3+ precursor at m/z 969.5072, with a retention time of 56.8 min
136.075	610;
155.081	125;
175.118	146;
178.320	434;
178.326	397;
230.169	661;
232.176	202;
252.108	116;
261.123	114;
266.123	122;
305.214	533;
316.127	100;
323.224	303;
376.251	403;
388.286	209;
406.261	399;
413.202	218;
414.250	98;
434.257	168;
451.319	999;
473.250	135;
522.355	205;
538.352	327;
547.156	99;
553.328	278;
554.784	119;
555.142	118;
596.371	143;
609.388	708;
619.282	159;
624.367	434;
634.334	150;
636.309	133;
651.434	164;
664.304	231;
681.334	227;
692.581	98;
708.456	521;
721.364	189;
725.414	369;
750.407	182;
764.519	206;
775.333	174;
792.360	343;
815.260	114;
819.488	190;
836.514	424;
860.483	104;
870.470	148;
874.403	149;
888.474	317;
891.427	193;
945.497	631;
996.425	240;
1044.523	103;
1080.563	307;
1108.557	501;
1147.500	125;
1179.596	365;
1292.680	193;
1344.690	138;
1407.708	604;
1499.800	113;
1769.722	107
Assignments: y1 +K[TMTpro] 451.319; y2 +A 522.355; y3 +S 609.388; y4 +V 708.456; y5 +Q 836.514; y11 1499.800; y11 2+ 750.407; b1 +[TMTpro]-T 406.261; b2 +F 553.328; b3 +A 624.367; b4 +T 725.414; b5 +Y 888.474; b6 +G 945.497; b7 +Y 1108.557; b8 +A 1179.596; b9 +L 1292.680; b10 +D 1407.708; y5-NH3 819.488; b5-H2O 870.470; a3 596.371; a5 860.483; a7 1080.563; int NH 252.108; int HQ 266.123; int LDPS 413.202; int PSLDNH 664.304; imm Y 136.075; tag ion 305.214
Candidate: [TMTpro]-TFATYGYALDPSLDNHQVSAK[TMTpro] (confidence 99%)
Modifications: a TMTpro tag on the N-terminus and a TMTpro tag on K21; Molecular formula: C119[13C]14H202N28[15N]4O40; Share of listed intensity explained: 58%; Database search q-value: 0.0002; From protein: Pre-mRNA-processing factor 17 (CDC40, O60508); Position in protein: 131-151; Species: Homo sapiens; Order not fixed by the main ion series: P11-H16

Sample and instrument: The sample comes from Homo sapiens. Recorded for this sample: strain: SK-N-BE(2)C; material: cells; medium: DMEM with 10% fetal bovine serum; mixed conditions: Regorafenib vs DMSO vehicle, DHODH shRNA knockdown vs LacZ control; fraction: fraction 7. enzyme=trypsin. Spectra were recorded on Orbitrap Fusion Lumos using HCD fragmentation.